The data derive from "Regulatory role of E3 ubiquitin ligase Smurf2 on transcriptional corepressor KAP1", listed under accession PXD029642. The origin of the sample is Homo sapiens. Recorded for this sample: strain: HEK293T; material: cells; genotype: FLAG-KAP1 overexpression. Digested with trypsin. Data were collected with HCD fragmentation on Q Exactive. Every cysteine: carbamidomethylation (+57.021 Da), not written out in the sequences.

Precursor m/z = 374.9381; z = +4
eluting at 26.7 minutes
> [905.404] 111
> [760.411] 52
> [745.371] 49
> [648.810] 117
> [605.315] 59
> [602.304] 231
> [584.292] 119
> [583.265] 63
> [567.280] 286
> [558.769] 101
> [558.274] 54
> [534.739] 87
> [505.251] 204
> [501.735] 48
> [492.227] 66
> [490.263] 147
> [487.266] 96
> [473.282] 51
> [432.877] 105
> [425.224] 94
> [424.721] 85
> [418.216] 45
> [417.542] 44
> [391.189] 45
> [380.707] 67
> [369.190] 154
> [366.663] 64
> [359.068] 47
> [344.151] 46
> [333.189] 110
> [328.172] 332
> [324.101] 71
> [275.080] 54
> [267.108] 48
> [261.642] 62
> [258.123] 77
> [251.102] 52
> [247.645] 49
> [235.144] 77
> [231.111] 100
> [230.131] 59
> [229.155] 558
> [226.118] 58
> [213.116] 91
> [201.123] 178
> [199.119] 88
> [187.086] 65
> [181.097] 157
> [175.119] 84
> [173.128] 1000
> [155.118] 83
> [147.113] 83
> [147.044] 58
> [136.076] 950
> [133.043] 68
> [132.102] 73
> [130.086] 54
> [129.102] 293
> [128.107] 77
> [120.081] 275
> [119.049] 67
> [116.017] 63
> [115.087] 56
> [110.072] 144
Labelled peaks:
132.102: y1 +L
229.155: y2 +P
760.411: y6
380.707: y6++
487.266: y8++ +NV
567.280: y9++ +C
648.810: y10++ +Y
432.877: y10+++
201.123: b2 +TV
558.274: y9-H2O++
558.769: y9-NH3++
173.128: a2
267.108: HE internal
275.080: CN internal
324.101: YC internal
110.072: Imm-H
133.043: Imm-C(cam)
136.076: Imm-Y
Possible identities:
1. TVYCNVHKHEPL | 0.99
Modified residues: only the fixed ones
Formula: C66H101N19O19S
Precursor mass error: -0.6 ppm
Backbone bonds with an ion: 6 of 11
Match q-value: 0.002
Source protein: Transcription intermediary factor 1-beta (TRIM28, Q13263)
Organism: Homo sapiens
Peptide ends: one end was not made by the enzyme
Residues whose order the peaks leave open: T1-V2, N5-V6, H7-E10